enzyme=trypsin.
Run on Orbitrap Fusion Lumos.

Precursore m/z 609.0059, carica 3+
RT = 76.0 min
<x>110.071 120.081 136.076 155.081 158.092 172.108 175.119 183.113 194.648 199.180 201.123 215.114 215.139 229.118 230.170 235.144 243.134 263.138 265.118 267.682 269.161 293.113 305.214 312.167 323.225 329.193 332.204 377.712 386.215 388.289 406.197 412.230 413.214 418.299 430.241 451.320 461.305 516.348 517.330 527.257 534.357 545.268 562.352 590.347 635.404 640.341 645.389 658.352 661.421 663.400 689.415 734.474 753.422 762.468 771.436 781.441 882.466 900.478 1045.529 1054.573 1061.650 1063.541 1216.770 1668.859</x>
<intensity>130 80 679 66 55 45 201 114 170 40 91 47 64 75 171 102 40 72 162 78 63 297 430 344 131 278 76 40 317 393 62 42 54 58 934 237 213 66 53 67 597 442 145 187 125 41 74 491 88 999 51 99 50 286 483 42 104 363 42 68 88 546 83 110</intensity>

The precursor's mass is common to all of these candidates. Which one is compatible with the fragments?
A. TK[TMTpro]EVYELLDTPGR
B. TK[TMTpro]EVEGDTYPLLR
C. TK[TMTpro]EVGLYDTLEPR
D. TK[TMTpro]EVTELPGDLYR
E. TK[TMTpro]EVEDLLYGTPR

Answer: A

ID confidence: secure
Matched peaks: 175.119 is y1, 329.193 is y3, 430.241 is y4, 545.268 is y5, 658.352 is y6, 771.436 is y7, 900.478 is y8, 1063.541 is y9, 534.357 is b2, 267.682 is b2++, 663.400 is b3, 332.204 is b3++, 762.468 is b4, 1054.573 is b6, 158.092 is y1-NH3, 215.114 is y2-NH3, 312.167 is y3-NH3, 412.230 is y4-H2O, 413.214 is y4-NH3, 527.257 is y5-H2O, 640.341 is y6-H2O, 753.422 is y7-H2O, 377.712 is y7-NH3++, 882.466 is y8-H2O, 1045.529 is y9-H2O, 516.348 is b2-H2O, 517.330 is b2-NH3, 645.389 is b3-H2O, 635.404 is a3, 734.474 is a4, 155.081 is PG internal, 201.123 is EV-CO internal, 215.139 is EL-CO internal, 229.118 is EV internal, 235.144 is VY-CO internal, 243.134 is EL internal, 263.138 is VY internal, 265.118 is YE-CO internal, 293.113 is YE internal, 406.197 is YEL internal, 562.352 is K[TMTpro]E internal, 661.421 is K[TMTpro]EV internal, 136.076 is imm. Y, 305.214 is tag ion